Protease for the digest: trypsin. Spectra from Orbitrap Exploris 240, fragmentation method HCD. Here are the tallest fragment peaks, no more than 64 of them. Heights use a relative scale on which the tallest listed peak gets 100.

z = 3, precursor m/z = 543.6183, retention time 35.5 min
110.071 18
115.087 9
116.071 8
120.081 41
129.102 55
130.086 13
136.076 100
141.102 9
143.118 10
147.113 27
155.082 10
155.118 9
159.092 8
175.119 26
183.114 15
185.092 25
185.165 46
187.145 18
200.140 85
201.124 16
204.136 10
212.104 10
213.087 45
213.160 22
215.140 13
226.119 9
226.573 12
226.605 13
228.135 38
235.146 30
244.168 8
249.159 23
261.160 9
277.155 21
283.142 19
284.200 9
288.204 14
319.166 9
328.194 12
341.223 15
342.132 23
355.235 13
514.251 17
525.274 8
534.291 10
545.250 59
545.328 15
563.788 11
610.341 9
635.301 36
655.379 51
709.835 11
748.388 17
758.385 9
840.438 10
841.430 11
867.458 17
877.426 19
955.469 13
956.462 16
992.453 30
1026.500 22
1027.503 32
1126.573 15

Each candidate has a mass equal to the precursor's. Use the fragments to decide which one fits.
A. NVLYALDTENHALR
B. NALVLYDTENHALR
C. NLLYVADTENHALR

C. How many b and y ions match? 5 for A, 5 for B and 8 for C.

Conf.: near certain
Matched peaks:
Y immonium 136.08
a2 200.14
b2 228.14
y1 175.12
y9 1026.50
H immonium 110.07
b3 341.22
y2 288.20
y8 955.47
y7 840.44
y5 610.34